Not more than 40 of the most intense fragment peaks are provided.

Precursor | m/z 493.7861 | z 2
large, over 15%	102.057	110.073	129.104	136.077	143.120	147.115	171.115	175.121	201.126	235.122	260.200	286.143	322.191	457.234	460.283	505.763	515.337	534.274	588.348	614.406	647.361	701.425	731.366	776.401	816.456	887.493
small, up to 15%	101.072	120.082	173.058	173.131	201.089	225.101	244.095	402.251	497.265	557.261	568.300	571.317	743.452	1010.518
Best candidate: VADIQAELK (high, 99%)
Monoisotopic mass: 985.5444 Da
Fragment matches: 147.115 [y1], 260.200 [y2], 460.283 [y4], 588.348 [y5], 701.425 [y6], 816.456 [y7], 887.493 [y8], 171.115 [b2], 286.143 [b3], 129.104 [y1-H2O], 571.317 [y5-NH3], 143.120 [a2], 101.072 [imm. Q], 102.057 [imm. E]

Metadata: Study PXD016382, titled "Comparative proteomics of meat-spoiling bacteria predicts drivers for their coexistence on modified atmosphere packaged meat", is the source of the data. Experimental condition: material: bacterial cells; medium: meat simulation medium; time: exponential growth phase. Proteins were cut into peptides with trypsin. The instrument in this experiment was Q Exactive HF-X; ions were fragmented by HCD.